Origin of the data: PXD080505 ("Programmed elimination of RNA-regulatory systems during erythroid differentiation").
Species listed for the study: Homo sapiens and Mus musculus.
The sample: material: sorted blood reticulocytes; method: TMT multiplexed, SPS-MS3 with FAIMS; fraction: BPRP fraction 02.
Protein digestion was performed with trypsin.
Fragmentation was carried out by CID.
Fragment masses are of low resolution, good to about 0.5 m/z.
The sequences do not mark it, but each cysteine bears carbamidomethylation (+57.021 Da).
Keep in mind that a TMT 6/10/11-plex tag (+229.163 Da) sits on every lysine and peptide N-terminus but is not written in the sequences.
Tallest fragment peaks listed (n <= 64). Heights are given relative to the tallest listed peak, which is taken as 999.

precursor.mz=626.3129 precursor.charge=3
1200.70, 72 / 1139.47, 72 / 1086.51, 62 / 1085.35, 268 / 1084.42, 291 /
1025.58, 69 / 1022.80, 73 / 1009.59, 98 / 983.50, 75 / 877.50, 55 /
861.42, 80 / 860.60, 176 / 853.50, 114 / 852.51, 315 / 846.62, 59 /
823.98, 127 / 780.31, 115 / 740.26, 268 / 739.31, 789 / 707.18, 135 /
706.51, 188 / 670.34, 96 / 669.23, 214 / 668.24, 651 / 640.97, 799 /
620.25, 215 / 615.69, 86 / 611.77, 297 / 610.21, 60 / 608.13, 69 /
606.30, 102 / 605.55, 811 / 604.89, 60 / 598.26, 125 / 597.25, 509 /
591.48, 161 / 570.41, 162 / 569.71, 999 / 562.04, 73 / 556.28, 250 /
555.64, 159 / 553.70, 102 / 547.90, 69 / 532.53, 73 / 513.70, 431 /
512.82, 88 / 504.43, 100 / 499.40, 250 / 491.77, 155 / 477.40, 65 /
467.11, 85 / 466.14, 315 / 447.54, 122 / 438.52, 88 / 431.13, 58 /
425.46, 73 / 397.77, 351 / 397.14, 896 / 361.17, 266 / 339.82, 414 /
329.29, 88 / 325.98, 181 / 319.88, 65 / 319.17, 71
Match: RYEDTMLAAMFSGR
Confidence in the match: 0.99
Modified residues: only the fixed ones; Elemental formula: C78[13C]4H130N21[15N]O24S2; Calculated monoisotopic mass: 1875.9174 Da; Intensity explained: 62%; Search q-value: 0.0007; Species: Mus musculus; Observed mass: 1875.917 Da
Ions assigned:
| m/z | ion |
|---|---|
| 319.17 | y3 |
| 339.82 | b3^2 |
| 361.17 | y7-H2O^2 |
| 397.14 | b4^2 |
| 466.14 | y4 |
| 467.11 | y4 iso1 |
| 513.70 | b6^2 |
| 569.71 | b7^2 |
| 597.25 | y5 |
| 598.26 | y5 iso1 |
| 605.55 | b8^2 |
| 620.25 | p-H2O^3 |
| 640.97 | b9^2 |
| 668.24 | y6 |
| 669.23 | y6 iso1 |
| 706.51 | b10^2 |
| 739.31 | y7 |
| 740.26 | y7 iso1 |
| 780.31 | b11^2 |
| 983.50 | y9 |
| 1025.58 | b6 |
| 1084.42 | y10 |